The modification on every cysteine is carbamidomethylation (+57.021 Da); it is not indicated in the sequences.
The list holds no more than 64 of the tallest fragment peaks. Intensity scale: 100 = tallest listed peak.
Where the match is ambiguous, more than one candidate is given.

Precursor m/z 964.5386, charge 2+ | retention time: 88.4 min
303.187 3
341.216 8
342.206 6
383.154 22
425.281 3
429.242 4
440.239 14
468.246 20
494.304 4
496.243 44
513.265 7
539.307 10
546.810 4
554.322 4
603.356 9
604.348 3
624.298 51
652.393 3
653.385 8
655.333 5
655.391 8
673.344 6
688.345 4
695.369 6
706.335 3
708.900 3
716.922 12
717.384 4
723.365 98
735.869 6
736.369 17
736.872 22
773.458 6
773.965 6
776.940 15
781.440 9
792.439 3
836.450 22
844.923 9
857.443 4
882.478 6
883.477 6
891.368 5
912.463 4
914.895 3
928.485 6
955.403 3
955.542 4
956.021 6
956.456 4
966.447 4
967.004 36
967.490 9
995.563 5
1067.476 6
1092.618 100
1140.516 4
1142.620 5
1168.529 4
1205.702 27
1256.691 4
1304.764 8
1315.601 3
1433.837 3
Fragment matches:
y3 +HQR 440.239
y4 +V 539.307
y5 +I 652.393
y6 +E 781.440
y7 +T 882.478
y8 +I 995.563
y9 +P 1092.618
y9 2+ 546.810
y10 +L 1205.702
y10 2+ 603.356
y11 +V 1304.764
y12 2+ +Q 716.922
y13 2+ +I 773.458
b4 383.154
b5 +I 496.243
b6 +Q 624.298
b7 +V 723.365
b8 +L 836.450
b7-NH3 706.335
a5 468.246
a7 695.369
precursor-H2O 2+ 955.542
precursor-NH3 2+ 956.021
int IQV 341.216
int PITEI 554.322
int PITEIV 653.385
y13 2+ 13C 773.965
y7 13C 883.477
Match: IN[Ammonia-loss]GDIQVLPITEIVHQR
Estimated confidence: moderate, 70%
Next best: anything else [very weak, 30%]
Neutral mass: 1927.063 Da

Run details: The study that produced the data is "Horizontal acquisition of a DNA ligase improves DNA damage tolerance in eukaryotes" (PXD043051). Sample origin: Adineta vaga. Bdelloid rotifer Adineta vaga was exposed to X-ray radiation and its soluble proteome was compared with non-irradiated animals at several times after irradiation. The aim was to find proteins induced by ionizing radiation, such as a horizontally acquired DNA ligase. Conditions of this sample: material: whole animal soluble protein extract. Digestion of the proteins employed trypsin. Acquired on timsTOF Pro.